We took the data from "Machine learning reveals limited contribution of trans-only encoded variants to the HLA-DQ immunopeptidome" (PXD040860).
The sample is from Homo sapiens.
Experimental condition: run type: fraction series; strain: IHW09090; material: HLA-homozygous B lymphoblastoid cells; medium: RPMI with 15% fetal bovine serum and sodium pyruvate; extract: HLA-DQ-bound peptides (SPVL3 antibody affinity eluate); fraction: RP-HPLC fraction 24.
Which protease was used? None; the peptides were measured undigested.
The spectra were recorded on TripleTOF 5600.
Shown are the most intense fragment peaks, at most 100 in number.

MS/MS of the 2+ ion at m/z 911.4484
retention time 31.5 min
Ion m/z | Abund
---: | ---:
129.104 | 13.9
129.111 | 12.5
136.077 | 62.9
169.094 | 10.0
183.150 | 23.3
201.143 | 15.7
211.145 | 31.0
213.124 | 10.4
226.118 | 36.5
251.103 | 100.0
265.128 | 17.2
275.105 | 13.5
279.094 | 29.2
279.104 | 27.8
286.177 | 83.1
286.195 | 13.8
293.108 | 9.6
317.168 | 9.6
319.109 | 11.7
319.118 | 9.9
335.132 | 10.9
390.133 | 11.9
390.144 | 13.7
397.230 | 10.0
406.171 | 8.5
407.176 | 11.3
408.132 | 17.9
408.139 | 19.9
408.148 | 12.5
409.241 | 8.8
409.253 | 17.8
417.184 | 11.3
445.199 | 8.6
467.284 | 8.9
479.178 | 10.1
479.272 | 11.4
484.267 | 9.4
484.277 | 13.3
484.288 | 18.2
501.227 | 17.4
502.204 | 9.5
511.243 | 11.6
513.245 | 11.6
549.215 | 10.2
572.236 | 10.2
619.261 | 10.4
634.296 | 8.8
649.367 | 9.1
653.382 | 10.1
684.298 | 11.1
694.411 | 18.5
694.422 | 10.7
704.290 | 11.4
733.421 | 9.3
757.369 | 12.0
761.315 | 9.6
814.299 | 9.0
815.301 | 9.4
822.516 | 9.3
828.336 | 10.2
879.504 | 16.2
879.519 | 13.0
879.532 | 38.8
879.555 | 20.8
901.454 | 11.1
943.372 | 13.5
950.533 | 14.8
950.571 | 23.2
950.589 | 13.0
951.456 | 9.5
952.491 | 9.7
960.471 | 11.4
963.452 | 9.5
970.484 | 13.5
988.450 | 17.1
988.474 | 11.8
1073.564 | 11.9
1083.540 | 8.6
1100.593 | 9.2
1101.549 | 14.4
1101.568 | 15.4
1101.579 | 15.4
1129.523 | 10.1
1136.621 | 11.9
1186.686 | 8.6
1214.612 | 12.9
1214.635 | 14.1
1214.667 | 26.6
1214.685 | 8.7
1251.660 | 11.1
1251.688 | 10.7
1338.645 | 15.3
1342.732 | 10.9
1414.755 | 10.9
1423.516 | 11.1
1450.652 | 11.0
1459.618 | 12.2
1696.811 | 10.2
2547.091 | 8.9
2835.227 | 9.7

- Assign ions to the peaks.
  * 136.077 = immonium Y
* 251.103 = a(2)
* 279.094 = b(2)
* 286.177 = y(3)
* 390.133 = b(3)-H2O
* 408.139 = b(3)
* 484.277 = y(5)
* 694.411 = y(7)
* 822.516 = y(8)
* 879.532 = y(9)
* 950.571 = y(10)
* 1251.660 = y(12)
* 1414.755 = y(13)

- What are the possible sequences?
    DYEYDWAGKPLPTPIG	99%

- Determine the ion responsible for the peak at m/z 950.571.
  Ion: y(10). m/z: 950.571. Corresponds to the last 10 residues (AGKPLPTPIG), charge 1+.

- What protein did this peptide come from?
  Casein kinase I isoform gamma-2 (CSNK1G2, P78368), residues 324 to 339.

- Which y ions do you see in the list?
  y3, y5, y7, y8, y9, y10, y12 and y13.